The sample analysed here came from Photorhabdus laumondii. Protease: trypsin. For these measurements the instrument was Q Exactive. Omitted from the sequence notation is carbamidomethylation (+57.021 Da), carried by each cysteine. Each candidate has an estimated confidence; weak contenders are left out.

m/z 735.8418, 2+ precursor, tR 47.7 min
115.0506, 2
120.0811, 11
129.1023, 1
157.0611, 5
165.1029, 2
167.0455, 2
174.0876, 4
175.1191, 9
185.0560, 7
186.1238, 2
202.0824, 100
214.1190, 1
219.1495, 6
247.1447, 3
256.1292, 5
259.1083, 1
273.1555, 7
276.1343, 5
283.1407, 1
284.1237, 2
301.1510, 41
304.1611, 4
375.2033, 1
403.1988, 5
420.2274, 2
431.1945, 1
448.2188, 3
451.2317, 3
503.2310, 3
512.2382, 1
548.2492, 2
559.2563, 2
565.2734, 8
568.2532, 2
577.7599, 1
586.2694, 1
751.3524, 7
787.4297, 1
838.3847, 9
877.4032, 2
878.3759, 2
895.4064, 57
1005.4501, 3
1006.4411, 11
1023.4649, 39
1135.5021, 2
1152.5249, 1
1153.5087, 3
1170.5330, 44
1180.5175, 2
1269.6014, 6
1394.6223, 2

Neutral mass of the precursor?
Mass (neutral) 1469.669 Da, computed as (m/z − 1.00728) × 2.

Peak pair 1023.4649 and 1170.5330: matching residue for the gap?
Gap 147.0681: phenylalanine (F), residue mass 147.0684.

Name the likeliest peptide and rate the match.
SNVFQGSWNFER, probability 0.99

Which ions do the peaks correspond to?
y1 175.1191; y2 304.1611; y3 451.2317; y4 565.2734; y5 751.3524; y6 838.3847; y7 895.4064; y8 1023.4649; y8(2+) 512.2382; y9 1170.5330; y10 1269.6014; b2 202.0824; b3 301.1510; b4 448.2188; y4-NH3 548.2492; y7-H2O 877.4032; y7-NH3 878.3759; y8-H2O 1005.4501; y8-NH3 1006.4411; y8-H2O(2+) 503.2310; y9-H2O 1152.5249; y9-NH3 1153.5087; b2-NH3 185.0560; b3-H2O 283.1407; b3-NH3 284.1237; b4-NH3 431.1945; b5-NH3 559.2563; a2 174.0876; a3 273.1555; a4 420.2274; internal NV-CO 186.1238; internal NV 214.1190; internal VF-CO 219.1495; internal VF 247.1447; internal FQ 276.1343; internal VFQ 375.2033; immonium F 120.0811

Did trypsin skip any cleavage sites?
Zero missed sites.

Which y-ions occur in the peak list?
y1, y2, y3, y4, y5, y6, y7, y8, y9 and y10.

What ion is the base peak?
That peak, m/z 202.0824, is b2: the first 2 residues (SN), charge 1+.